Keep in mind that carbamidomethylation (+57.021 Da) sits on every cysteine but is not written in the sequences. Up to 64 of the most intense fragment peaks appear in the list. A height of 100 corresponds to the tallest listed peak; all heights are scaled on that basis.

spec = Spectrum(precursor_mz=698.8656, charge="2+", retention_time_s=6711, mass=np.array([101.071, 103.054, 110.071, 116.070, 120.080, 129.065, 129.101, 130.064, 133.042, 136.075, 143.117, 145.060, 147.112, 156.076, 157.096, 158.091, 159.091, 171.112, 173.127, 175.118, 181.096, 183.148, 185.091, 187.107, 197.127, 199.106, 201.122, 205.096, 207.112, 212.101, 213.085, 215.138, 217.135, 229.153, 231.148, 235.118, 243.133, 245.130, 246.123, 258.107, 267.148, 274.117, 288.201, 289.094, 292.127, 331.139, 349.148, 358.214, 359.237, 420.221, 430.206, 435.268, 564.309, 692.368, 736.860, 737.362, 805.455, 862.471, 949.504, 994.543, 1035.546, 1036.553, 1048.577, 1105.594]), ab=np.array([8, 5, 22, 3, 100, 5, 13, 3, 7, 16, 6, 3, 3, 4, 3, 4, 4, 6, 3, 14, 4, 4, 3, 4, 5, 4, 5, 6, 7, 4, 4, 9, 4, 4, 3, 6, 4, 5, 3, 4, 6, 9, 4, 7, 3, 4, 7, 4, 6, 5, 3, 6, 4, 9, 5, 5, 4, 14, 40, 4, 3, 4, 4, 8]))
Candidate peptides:
1. GSFGVSGIQEFLR, probability 99%
Mods: none
Chemical formula: C63H97N17O19
Calculated monoisotopic mass: 1395.7147 Da
Source protein: Protein disulfide-isomerase A6 homolog (bma-pdi-6, A0A0H5S7C9)
Location: 367-379
Taxon: Brugia malayi
Measured neutral mass: 1395.717 Da
Ion assignments: 175.12 y1 | 288.20 y2 | 435.27 y3 | 564.31 y4 | 692.37 y5 | 805.46 y6 | 862.47 y7 | 949.50 y8 | 1048.58 y9 | 1105.59 y10 | 145.06 b2 | 292.13 b3 | 349.15 b4 | 158.09 y1-NH3 | 274.12 b3-H2O | 331.14 b4-H2O | 430.21 b5-H2O | 129.10 internal GV-CO | 143.12 internal GI-CO | 157.10 internal GV | 171.11 internal GI | 187.11 internal VS | 205.10 internal FG | 258.11 internal QE | 101.07 imm. Q | 120.08 imm. F

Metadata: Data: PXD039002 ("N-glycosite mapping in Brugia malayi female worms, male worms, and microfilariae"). The sample originates from Brugia malayi. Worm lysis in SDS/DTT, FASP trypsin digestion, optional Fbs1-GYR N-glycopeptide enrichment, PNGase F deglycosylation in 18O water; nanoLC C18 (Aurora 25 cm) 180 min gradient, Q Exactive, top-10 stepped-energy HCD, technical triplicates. Sample conditions: material: microfilariae; time: microfilariae; treatment: PNGase F deglycosylation in 18O water; extract: total tryptic peptides (no enrichment). The protease here was trypsin. Instrument: Q Exactive; fragmentation: HCD.